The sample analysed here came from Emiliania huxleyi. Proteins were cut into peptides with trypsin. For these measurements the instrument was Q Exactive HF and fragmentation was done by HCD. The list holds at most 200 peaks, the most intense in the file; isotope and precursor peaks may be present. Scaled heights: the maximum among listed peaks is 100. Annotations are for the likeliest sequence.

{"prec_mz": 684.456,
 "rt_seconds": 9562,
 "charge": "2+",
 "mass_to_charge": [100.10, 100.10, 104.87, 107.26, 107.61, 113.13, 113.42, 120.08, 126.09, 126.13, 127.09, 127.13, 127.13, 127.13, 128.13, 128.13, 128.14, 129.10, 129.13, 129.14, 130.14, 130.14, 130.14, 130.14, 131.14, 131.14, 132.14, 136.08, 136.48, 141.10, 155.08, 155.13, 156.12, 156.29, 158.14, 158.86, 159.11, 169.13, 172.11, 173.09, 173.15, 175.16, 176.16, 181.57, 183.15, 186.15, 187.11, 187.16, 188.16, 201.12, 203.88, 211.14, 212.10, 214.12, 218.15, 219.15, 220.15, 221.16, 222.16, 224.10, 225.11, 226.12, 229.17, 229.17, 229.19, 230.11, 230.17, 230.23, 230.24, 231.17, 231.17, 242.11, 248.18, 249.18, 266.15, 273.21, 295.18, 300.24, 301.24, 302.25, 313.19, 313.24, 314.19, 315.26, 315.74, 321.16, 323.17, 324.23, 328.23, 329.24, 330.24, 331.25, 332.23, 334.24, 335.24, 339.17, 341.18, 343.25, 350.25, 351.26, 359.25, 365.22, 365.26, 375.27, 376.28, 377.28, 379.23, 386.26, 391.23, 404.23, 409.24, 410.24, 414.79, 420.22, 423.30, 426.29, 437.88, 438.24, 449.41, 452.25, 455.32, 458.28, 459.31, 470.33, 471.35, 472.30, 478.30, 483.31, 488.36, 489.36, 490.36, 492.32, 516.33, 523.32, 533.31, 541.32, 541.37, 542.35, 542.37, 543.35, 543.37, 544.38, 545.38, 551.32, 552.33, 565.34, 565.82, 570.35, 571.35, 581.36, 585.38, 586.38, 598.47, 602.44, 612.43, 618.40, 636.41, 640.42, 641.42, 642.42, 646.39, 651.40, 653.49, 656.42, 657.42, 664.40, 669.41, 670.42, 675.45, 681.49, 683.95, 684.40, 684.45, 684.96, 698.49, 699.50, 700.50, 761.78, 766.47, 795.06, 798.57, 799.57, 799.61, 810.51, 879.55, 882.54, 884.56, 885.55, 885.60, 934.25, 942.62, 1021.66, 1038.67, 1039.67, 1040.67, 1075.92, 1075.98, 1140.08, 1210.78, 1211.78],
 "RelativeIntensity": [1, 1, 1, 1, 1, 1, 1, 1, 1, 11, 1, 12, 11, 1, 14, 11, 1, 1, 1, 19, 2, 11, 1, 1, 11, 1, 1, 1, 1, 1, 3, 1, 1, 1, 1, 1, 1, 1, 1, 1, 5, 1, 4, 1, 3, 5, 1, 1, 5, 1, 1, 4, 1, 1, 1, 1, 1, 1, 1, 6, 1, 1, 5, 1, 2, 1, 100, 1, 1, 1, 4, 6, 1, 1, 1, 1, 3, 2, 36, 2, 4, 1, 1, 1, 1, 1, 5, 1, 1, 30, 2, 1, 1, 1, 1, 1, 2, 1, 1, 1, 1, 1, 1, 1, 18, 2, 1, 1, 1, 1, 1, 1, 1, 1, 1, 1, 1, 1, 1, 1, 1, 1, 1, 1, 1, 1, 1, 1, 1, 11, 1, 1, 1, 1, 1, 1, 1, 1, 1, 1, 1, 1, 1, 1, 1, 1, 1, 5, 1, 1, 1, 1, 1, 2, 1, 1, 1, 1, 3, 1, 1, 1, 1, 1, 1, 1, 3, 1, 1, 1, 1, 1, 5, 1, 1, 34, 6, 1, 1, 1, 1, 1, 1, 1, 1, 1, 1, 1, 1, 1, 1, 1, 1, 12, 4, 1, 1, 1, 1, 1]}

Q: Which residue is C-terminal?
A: Lysine, K.

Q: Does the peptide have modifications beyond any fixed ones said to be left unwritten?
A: Yes, this peptide carries a TMT 6/10/11-plex tag on the N-terminus and a TMT 6/10/11-plex tag on K9.

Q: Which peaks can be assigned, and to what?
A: y1 376.28, y2 489.36, y3 602.44, y4 699.50, y4(2+) 350.25, y5 798.57, y6 885.60, y7 942.62, y8 1039.67, b1 329.24, b2 426.29, b3 483.31, b4 570.35, b5 669.41, b6 766.47, b7 879.55, y1-17 359.25, y2-18 471.35, y4-18 681.49, y8-18 1021.66, b4-18 552.33, b5-18 651.40, a1 301.24, a3 455.32, a4 542.35, a5 641.42, parent-18(2+) 675.45, parent(2+) 684.45, internal PG-28 127.09, internal PG 155.08, internal SV-28 159.11, internal PL-28 183.15, internal SV 187.11, internal PL 211.14, internal PGS-18 224.10, internal PGS 242.11, internal PLL 324.23, internal PGSV 341.18, internal VPLL 423.30, internal PGSVP 438.24, internal PGSVPL 551.32, tag ion 230.17, reporter ion 126.13, reporter ion 127.13, reporter ion 127.13, reporter ion 127.13, reporter ion 128.13, reporter ion 128.13, reporter ion 128.14, reporter ion 129.13, reporter ion 129.14, reporter ion 130.14, reporter ion 130.14, reporter ion 130.14, reporter ion 130.14, reporter ion 131.14, reporter ion 131.14, reporter ion+i 132.14, internal PGS-18+i 225.11, a1+i 302.25, b1+i 330.24, y1+i 377.28, y2+i 490.36, a4+i 543.35, b4+i 571.35, a5+i 642.42, b5+i 670.42, parent(2+)+i 684.96, y4+i 700.50, y5+i 799.57, y8+i 1040.67

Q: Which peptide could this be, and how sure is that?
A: (tmt)-VPGSVPLLK(tmt) - high, 99%